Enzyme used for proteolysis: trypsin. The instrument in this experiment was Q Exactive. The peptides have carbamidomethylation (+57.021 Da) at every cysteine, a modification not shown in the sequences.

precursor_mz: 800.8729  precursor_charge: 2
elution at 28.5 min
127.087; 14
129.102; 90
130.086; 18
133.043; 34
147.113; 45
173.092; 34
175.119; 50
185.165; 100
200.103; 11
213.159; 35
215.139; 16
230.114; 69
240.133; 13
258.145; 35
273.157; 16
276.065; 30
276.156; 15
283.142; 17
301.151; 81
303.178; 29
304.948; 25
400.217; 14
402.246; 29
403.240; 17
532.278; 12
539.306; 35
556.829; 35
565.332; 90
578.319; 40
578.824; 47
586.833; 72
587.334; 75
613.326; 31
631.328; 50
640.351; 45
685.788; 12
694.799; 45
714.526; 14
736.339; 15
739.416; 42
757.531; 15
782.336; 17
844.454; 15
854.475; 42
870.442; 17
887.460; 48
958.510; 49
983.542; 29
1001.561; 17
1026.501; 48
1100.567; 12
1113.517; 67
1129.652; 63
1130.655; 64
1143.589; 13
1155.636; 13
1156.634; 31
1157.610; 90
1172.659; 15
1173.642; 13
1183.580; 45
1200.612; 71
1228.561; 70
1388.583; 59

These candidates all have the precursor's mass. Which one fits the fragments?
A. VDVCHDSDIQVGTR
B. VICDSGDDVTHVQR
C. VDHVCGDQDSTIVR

Answer: B
Tally of matched b and y ions: 1 for A, 12 for B and 1 for C.

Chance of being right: 99%
Fragment ions: a2+ 185.165; y11+ 1228.561; y10+ 1113.517; y12+ 1388.583; y1+ 175.119; y9+ 1026.501; y5+ 640.351; y12++ 694.799; y6+ 739.416; b2+ 213.159; y4+ 539.306; Imm-C(cam) 133.043; y3+ 402.246; y2+ 303.178; y12-H2O++ 685.788